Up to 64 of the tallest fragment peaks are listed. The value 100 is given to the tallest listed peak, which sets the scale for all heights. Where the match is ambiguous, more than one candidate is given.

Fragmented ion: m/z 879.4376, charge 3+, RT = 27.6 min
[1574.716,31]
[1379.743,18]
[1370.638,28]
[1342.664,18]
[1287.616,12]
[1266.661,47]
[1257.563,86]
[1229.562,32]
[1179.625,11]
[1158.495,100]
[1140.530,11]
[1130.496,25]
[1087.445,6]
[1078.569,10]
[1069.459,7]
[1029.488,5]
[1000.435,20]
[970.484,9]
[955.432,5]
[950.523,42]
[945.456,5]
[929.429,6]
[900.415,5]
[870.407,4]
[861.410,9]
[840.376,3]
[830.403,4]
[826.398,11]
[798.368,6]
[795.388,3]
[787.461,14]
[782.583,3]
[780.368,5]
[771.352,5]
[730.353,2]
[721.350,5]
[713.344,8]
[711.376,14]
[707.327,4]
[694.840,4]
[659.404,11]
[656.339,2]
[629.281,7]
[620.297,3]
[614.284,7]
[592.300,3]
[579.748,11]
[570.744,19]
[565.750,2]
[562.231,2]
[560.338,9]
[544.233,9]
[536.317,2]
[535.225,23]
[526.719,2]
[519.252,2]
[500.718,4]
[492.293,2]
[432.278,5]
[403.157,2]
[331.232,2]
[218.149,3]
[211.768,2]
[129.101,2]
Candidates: {"NDLRDPSSDSAVISTQYQVQTIAK": 0.99}
Modified residues: none; Calculated mass: 2635.3089 Da; Precursor error: -6.8 ppm; Share of listed intensity explained: 72%; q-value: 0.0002; Order taken from the database: N1-D5, P6-S7, S8-D9, A23-K24
Annotation:
mz,ion
129.101,y1-H2O
218.149,y2
331.232,y3
432.278,y4
500.718,b9++
519.252,int. QYQV
535.225,b10-H2O++
544.233,b10++
560.338,y5
570.744,b11-H2O++
579.748,b11++
614.284,b5
629.281,b12++
659.404,y6
771.352,b15-NH3++
787.461,y7
798.368,b7
950.523,y8
1000.435,b9
1078.569,y9
1087.445,b10
1130.496,a11
1158.495,b11
1179.625,y10
1229.562,a12
1257.563,b12
1266.661,y11
1370.638,b13
1379.743,y12

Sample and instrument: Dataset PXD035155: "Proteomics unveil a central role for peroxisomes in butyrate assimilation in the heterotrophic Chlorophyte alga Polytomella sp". The sample material stems from Polytomella sp. SAG 198.80. Total cell proteins stacked in 12% SDS-PAGE, in-gel trypsin digestion; nanoLC-MS/MS on Ultimate 3000 RSLCnano with C18 column (80 min gradient) and Q Exactive HF; label-free MS1 quantification. The sample: strain: SAG 198.80; material: cells; medium: HAP medium with acetate (1 gC/L); time: exponential growth phase. Enzyme used for proteolysis: trypsin. MS/MS acquired on Q Exactive HF.